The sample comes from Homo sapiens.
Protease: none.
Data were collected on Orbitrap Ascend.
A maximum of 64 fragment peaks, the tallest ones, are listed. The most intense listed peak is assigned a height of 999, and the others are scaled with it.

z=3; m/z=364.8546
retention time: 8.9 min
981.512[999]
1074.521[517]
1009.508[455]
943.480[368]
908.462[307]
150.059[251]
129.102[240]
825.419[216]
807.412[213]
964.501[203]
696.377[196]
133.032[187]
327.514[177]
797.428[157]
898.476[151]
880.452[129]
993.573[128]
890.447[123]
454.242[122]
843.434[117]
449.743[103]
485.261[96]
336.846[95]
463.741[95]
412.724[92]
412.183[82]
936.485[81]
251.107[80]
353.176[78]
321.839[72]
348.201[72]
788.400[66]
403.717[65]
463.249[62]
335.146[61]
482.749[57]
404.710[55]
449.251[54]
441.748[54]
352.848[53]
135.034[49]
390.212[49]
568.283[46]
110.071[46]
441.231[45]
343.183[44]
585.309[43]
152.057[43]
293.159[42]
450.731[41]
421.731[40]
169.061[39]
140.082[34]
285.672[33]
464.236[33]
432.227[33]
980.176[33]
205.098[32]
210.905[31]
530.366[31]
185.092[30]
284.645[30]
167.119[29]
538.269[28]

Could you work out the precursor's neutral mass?
1091.542 Da, which is the difference m/z − 1.00728 multiplied by 3.

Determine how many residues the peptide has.
The peptide is 9 residues long.

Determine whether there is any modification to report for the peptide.
No, there is none to report.

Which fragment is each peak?
- 150.059: y1 +M
- 251.107: y2 +T
- 454.242: y7^2
- 964.501: y8 +G
- 482.749: y8^2
- 585.309: b5
- 293.159: b5^2
- 421.731: b7^2 +KE
- 943.480: b8 +T
- 890.447: y7-17
- 169.061: b2-17
- 412.183: b4-17
- 568.283: b5-17
- 284.645: b5-17^2
- 696.377: b6-17
- 348.201: b6-18^2
- 825.419: b7-17
- 412.724: b7-18^2
- 463.249: b8-18^2
- 463.741: b8-17^2

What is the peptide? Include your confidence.
QGKDRKETM
Probability correct: 99%